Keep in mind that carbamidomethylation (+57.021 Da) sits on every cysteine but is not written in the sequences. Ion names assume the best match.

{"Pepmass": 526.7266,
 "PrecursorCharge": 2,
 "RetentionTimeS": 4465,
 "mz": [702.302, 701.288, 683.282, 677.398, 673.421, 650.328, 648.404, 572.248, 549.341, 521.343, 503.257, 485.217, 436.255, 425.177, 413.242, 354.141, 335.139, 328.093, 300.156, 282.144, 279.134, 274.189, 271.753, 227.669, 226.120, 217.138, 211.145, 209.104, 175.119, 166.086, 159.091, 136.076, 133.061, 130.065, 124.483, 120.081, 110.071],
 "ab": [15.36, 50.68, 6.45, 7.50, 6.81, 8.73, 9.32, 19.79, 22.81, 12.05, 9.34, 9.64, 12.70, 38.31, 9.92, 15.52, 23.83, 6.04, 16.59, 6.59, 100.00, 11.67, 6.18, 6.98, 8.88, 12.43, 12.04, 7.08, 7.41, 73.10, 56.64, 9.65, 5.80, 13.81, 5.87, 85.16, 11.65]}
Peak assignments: Imm-H (110.071); Imm-F (120.081); Imm-W (159.091); y1 (166.086); int(HA) (209.104); b3 (354.141); b4 (425.177); int(HAFE) (485.217); b5 (572.248); b6-H2O (683.282); b6 (701.288)
Best hit: DTHAFEWF 0.98
Formula: C51H61N11O14
Error: -1.2 ppm
Share of listed intensity explained: 50%
Backbone bonds with an ion: 5 of 7
Measured neutral mass: 1051.439 Da
Peptide ends: one end was not made by the enzyme
Order taken from the database: D1-H3

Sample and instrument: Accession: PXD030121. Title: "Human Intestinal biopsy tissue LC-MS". Material from Homo sapiens was analysed. The sample: material: colon biopsy tissue; clinical group: severe ulcerative colitis; treatment: none (no infliximab history). Digestion of the proteins employed trypsin. Fragmentation by HCD; spectra measured on Orbitrap Exploris 480.